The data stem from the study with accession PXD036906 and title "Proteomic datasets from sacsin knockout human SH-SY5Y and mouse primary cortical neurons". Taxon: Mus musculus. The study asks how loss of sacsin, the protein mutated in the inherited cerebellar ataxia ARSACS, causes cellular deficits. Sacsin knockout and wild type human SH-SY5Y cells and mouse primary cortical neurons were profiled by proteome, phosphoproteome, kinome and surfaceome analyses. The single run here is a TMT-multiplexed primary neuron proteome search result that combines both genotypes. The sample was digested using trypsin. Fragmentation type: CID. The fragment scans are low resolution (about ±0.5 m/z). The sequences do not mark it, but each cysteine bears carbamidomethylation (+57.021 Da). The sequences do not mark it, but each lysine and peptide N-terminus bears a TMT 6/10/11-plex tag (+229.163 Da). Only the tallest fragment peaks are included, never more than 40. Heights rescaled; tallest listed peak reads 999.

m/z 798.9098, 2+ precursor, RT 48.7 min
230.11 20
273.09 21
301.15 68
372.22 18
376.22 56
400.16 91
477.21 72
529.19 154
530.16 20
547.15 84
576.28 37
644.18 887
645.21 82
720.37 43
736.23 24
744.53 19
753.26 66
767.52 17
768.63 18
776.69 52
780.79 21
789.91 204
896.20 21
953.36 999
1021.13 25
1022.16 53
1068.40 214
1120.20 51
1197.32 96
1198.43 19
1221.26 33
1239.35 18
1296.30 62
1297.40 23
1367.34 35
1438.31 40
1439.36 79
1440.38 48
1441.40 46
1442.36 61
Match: AVEN[Deamidated]GCCVTK (near certain)
Molecular formula: C60[13C]8H115N15[15N]2O22S2; Precursor error: -0.2 ppm; Explained intensity: 77%; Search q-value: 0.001; From protein: DNA (cytosine-5)-methyltransferase 3A (Dnmt3a, O88508); Protein positions: 127-136; Order not shown by the fragments: G5-C6
Assigned peaks:
- y6, 953.36
- b4, 644.18
- y7, 1068.40
- p-H2O++, 789.91
- b3, 529.19
- y8, 1197.32
- b2, 400.16
- b4 isotope, 645.21
- y2, 477.21
- b1, 301.15
- y1, 376.22
- y3, 576.28
- y4, 736.23
- a1, 273.09
- b3 isotope, 530.16
- y8 isotope, 1198.43
- a2, 372.22